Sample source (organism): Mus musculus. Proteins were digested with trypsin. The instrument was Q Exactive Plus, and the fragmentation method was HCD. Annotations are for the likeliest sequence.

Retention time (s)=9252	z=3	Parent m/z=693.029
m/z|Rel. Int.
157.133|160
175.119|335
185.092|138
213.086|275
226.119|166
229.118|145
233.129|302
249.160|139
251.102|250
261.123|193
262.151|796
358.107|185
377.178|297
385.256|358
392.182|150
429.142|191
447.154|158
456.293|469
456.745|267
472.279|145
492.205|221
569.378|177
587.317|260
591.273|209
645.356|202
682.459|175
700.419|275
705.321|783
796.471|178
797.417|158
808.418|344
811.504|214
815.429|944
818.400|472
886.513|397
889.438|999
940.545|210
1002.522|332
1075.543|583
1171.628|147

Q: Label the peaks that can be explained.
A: y1 (175.119), int. DP-CO (185.092), int. DP (213.086), b2 (226.119), int. LD (229.118), int. PY-CO (233.129), int. PY (261.123), y2 (262.151), y3 (377.178), y4 (492.205), b5 (587.317), y5 (591.273), y6 (705.321), b7-H2O (797.417), b7 (815.429), y7 (818.400), y8 (889.438), y9 (1002.522), b9 (1075.543)

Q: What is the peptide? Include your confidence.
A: PQTFLLDPYIALNVDDSR
Assignment confidence: 90%

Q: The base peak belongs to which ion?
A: m/z 889.438 = y8; the last 8 residues (ALNVDDSR), charge 1+.

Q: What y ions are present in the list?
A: y1, y2, y3, y4, y5, y6, y7, y8 and y9.